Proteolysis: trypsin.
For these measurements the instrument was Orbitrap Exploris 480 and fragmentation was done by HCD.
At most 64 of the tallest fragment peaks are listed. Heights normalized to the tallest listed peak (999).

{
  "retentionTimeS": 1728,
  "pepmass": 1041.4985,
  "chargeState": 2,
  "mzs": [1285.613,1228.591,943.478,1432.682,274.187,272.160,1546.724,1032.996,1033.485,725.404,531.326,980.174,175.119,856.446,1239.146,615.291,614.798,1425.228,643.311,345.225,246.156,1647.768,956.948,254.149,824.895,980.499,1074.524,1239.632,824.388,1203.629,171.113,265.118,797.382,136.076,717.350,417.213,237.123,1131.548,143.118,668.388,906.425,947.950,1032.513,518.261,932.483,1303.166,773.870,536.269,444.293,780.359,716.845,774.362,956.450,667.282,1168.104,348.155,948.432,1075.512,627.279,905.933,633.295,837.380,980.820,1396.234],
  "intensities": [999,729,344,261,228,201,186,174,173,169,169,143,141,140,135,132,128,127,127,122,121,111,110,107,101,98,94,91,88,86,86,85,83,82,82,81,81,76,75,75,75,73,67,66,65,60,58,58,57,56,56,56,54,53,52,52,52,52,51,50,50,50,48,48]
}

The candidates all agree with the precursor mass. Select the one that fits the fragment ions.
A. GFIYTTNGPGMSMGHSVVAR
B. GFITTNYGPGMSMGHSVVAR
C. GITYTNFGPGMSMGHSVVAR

Answer: C

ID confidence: 0.99
Identified fragments: y1 175.119 | y2 246.156 | y3 345.225 | y4 444.293 | y5 531.326 | y6 668.388 | y7 725.404 | y8 856.446 | y9 943.478 | y10 1074.524 | y11 1131.548 | y12 1228.591 | y12 2+ 614.798 | y13 1285.613 | y13 2+ 643.311 | y14 1432.682 | y14 2+ 716.845 | y15 1546.724 | y15 2+ 773.870 | y16 1647.768 | y16 2+ 824.388 | y18 2+ 956.450 | b2 171.113 | b3 272.160 | b5 536.269 | b7 797.382 | b3-H2O 254.149 | b4-H2O 417.213 | b5-H2O 518.261 | b7-NH3 780.359 | b8-NH3 837.380 | a2 143.118 | TY-CO internal 237.123 | TY internal 265.118 | immonium Y 136.076 | y14 2+ isotope 717.350 | y16 2+ isotope 824.895 | y18 2+ isotope 956.948